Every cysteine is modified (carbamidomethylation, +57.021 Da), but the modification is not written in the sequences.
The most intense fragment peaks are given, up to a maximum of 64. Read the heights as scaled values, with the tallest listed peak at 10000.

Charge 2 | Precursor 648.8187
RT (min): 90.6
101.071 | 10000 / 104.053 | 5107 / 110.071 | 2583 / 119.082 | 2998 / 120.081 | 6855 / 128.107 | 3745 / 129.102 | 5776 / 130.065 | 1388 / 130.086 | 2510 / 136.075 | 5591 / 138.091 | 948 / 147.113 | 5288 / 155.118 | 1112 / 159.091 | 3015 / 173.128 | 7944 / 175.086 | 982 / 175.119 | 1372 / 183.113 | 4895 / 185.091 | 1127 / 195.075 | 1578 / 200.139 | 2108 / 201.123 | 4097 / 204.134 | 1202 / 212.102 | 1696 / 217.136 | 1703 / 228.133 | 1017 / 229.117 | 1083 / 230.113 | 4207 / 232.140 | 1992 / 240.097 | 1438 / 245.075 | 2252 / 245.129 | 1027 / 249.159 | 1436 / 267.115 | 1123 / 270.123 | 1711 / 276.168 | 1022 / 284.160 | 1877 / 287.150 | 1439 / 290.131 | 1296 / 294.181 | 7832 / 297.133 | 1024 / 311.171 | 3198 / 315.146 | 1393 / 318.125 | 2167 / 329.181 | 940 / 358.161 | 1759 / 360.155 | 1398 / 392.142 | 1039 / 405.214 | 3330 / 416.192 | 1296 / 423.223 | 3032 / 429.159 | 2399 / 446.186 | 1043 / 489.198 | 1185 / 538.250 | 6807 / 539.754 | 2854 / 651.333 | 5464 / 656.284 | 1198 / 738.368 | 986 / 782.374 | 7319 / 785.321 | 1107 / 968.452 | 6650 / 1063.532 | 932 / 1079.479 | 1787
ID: VTQWMIDEFK [weak]; alternatively VTQWMLDEFK [weak]
Observed mass: 1295.623 Da
What each peak is, taking the likeliest candidate: 101.071: Q immonium, 173.128: a2, 294.181: y2, 782.374: y6, 120.081: F immonium, 538.250: y4, 968.452: y7, 129.102: y1-H2O, 651.333: y5, 147.113: y1, 104.053: M immonium, 183.113: b2-H2O, 230.113: internal TQ, 201.123: b2, 405.214: y3-H2O, 311.171: b3-H2O, 423.223: y3, 159.091: W immonium, 539.754: y8-H2O^2, 130.086: y1-NH3, 245.075: internal DE, 318.125: internal WM, 1079.479: y8-NH3, 358.161: internal IDE, 217.136: internal MI-CO, 212.102: internal TQ-H2O, 287.150: internal QW-CO, 315.146: internal QW, 290.131: internal WM-CO, 416.192: internal TQW, 489.198: internal MIDE, 229.117: internal ID, 446.186: internal QWM, 392.142: internal DEF, 245.129: internal MI, 276.168: y2-H2O, 329.181: b3

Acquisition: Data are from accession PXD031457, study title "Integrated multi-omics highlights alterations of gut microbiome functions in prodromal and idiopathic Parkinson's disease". Recorded for this sample: organism: human gut metagenome; material: feces. The digest was prepared with trypsin. MS used: Q Exactive HF.